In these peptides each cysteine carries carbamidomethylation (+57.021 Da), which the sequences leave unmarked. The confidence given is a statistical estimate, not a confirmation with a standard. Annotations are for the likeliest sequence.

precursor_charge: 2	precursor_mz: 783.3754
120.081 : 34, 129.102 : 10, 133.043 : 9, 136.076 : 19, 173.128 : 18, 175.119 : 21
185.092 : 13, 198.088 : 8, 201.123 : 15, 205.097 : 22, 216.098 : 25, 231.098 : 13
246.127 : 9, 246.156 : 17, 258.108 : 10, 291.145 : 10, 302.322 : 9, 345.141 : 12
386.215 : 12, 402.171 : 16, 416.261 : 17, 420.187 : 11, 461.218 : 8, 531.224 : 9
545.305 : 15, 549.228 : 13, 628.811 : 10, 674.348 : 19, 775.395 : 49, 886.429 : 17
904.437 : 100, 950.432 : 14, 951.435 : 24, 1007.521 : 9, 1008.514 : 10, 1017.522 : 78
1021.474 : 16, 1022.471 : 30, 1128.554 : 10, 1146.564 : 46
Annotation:
- y8, 904.44
- y9, 1017.52
- y7, 775.40
- y10, 1146.56
- immonium F, 120.08
- int. SQ, 216.10
- b2, 205.10
- y1, 175.12
- y6, 674.35
- y8-H2O, 886.43
- y2, 246.16
- y4, 416.26
- y5, 545.31
- int. ET, 231.10
- b5, 549.23
- int. SQE, 345.14
- b4, 420.19
- y10-H2O, 1128.55
- int. QE, 258.11
- y11-H2O^2+, 628.81
- b5-H2O, 531.22
- int. SQ-H2O, 198.09
Shortlist:
* FGSQEIETEEAVAR (prob. 99%)
Chemical formula: C66H104N18O26
Calculated mass: 1564.7369 Da
Bond coverage: 10 of 13
Precursor neutral mass: 1564.736 Da
Residues the ladder does not order: F1-G2, S3-Q4, A11-V12

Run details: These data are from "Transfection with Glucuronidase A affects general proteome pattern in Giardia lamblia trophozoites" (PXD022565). Biological source: Giardia duodenalis assemblage B. Recorded for this sample: strain: WBC6; material: trophozoites; genotype: wild type (untransfected); medium: modified TYI-S-33. The digest was prepared with trypsin. MS instrument: Q Exactive HF | fragmentation: HCD.